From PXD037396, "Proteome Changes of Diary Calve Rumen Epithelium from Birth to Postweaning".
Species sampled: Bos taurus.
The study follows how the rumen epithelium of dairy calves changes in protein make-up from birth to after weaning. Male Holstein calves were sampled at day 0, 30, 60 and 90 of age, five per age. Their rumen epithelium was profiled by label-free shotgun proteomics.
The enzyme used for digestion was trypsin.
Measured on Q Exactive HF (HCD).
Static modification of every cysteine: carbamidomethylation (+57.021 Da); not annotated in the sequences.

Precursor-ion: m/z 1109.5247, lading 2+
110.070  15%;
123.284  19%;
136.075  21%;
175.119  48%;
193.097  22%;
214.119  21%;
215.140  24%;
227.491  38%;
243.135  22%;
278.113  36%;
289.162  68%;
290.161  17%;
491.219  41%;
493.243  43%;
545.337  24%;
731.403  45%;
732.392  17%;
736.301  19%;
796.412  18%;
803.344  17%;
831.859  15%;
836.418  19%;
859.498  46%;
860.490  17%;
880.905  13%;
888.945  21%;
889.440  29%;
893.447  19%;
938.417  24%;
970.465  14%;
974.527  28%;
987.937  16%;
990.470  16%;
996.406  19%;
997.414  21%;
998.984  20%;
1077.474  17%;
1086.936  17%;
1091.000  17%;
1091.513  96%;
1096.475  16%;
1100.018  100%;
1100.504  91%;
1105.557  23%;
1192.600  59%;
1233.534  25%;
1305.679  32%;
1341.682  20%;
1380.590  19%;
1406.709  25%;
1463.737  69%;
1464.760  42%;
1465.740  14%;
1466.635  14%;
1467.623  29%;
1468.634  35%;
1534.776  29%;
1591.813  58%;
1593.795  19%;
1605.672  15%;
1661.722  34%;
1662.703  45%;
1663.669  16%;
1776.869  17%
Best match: GYGYGQGAGTLSMDKGESLGIR via the M+1 peak (prob. 90%)
Chemical formula: C94H149N27O33S
Monoisotopic mass: 2216.0532 Da
Explained intensity: 52%
Bonds covered: 15 of 21
Source protein: Cysteine and glycine-rich protein 1 (CSRP1, Q3MHY1)
Taxon: Bos taurus
Observed mass: 2217.035 Da (M+1 peak)
Order taken from the database: G1-Y2, G5-Q6, G16-E17, S18-I21
Marked peaks: 175.119 = y1; 545.337 = y5; 731.403 = y7; 859.498 = y8; 974.527 = y9; 1105.557 = y10; 1192.600 = y11; 1305.679 = y12; 1406.709 = y13; 1463.737 = y14; 732.392 = y14++; 1534.776 = y15; 1591.813 = y16; 796.412 = y16++; 1776.869 = y18; 888.945 = y18++; 970.465 = y19++; 998.984 = y20++; 278.113 = b3; 990.470 = y20-NH3++; 736.301 = b8-H2O; 1468.634 = b15-H2O; 193.097 = a2; 1100.018 = precursor-H2O++; 1100.504 = precursor-NH3++; 215.140 = int TL; 136.075 = Imm-Y; 889.440 = y18++ iso1